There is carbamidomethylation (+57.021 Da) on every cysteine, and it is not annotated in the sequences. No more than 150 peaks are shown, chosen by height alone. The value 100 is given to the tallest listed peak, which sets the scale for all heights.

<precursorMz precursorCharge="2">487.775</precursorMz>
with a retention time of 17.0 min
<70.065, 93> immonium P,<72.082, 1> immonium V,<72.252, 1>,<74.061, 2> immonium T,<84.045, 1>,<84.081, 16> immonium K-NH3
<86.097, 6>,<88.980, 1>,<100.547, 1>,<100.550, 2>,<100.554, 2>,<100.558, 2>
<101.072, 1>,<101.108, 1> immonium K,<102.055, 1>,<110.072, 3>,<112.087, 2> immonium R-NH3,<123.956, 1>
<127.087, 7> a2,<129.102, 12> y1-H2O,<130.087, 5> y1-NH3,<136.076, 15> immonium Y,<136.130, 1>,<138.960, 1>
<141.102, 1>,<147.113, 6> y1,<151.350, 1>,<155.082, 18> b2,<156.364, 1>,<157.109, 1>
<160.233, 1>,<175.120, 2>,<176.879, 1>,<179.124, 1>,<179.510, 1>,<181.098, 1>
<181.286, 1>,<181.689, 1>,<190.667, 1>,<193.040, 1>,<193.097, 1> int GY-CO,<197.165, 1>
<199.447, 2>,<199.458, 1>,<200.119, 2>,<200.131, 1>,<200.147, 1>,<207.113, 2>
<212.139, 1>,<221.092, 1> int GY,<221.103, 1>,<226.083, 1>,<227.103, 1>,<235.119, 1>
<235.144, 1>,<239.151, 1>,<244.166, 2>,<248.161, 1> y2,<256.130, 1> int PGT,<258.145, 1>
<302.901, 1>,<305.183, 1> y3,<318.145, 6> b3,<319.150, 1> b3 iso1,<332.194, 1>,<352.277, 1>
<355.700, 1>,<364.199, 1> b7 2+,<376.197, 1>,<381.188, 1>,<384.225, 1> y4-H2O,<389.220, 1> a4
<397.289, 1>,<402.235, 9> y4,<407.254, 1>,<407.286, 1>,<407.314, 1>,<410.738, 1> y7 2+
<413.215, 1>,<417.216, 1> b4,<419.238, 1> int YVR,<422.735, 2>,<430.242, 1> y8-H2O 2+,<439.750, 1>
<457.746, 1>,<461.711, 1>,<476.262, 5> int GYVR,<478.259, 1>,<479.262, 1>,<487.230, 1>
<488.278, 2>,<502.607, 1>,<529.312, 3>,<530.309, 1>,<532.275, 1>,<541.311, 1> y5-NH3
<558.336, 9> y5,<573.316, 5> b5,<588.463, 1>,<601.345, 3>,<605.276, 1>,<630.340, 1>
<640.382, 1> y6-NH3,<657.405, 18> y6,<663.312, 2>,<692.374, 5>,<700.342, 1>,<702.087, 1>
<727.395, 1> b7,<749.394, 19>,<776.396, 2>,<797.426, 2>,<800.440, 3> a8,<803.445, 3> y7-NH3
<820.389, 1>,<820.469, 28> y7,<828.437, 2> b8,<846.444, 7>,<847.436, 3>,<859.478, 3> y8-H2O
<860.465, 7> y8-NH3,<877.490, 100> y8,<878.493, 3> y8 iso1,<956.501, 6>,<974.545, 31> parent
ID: PGYVRPGTK
Confidence: high, 99%
Next best: -
Mods: none; Monoisotopic mass: 973.5345 Da; Explained intensity: 78%; Cleavages seen: 8 of 8; Source protein: DUF2259 domain-containing protein (FUT82_07340, A0A0B7GSA4); Residues whose order the peaks leave open: none

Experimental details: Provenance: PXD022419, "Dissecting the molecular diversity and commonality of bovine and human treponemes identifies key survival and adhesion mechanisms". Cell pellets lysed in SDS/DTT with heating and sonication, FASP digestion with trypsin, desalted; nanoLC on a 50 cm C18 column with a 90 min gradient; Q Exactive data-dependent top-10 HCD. Experimental condition: organism: Treponema phagedenis; material: cell pellet. Digestion of the proteins employed trypsin. Instrument = Q Exactive.